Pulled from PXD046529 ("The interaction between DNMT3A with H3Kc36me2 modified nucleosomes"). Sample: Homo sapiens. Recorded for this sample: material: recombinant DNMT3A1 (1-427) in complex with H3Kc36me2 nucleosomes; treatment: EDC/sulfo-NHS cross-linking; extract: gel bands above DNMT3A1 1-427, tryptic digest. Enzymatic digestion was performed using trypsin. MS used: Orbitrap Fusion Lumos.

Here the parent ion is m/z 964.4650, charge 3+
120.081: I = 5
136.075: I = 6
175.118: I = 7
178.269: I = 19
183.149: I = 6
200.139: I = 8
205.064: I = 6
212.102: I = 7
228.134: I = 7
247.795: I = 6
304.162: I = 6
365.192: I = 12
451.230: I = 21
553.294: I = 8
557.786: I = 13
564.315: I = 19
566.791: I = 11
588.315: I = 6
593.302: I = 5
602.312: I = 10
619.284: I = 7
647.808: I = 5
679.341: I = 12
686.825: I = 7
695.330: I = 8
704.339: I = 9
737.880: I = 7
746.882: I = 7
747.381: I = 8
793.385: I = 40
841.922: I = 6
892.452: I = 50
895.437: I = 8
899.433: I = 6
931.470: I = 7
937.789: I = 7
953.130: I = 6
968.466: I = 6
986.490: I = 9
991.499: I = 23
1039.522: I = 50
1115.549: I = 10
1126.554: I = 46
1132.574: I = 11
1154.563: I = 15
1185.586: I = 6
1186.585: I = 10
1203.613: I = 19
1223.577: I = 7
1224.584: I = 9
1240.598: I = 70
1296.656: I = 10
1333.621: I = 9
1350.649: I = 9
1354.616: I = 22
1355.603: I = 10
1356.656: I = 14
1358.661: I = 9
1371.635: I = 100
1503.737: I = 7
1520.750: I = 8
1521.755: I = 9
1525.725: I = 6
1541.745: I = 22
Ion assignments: no ion series assigned
Peptide call: none found